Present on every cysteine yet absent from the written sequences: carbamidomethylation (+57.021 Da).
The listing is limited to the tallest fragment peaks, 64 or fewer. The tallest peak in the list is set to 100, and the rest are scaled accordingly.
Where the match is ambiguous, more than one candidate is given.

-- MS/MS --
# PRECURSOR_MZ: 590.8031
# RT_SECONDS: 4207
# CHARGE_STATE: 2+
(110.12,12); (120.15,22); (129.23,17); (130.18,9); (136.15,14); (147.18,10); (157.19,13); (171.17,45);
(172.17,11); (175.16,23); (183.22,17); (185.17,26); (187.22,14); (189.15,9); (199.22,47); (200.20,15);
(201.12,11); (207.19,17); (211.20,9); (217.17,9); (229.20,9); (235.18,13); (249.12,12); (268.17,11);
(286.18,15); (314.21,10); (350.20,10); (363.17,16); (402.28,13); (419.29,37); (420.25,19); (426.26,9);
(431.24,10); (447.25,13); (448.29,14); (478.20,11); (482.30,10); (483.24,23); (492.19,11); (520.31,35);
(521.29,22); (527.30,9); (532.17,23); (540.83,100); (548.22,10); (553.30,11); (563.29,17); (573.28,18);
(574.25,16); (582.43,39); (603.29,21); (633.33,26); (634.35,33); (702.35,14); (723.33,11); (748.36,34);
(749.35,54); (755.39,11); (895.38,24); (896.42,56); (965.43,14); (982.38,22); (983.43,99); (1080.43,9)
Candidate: TPSFDLTPFR
Conf.: confident
Competing matches: none close
Modifications: none; Formula: C55H81N13O16; Bond coverage: 7 of 9; Neutral mass: 1179.592 Da
Assignments: y1 175.16, y3 419.29, y4 520.31, y5 633.33, y6 748.36, y7 895.38, y7^2 448.29, y8 982.38, b2 199.22, b3 286.18, b5 548.22, y1-18 157.19, y3-17 402.28, y8-17 965.43, b3-18 268.17, a2 171.17, imm. F 120.15

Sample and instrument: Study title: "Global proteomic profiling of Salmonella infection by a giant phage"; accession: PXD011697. The sample was sourced from Salmonella phage SPN3US. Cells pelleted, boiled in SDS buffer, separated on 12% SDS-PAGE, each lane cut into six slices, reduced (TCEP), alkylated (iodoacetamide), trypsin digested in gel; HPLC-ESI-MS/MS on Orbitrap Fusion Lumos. The sample: material: cells; medium: M9CA medium with glucose. The sample was digested using trypsin. Instrument = Orbitrap Fusion Lumos. Fragment tolerance: 0.5 m/z.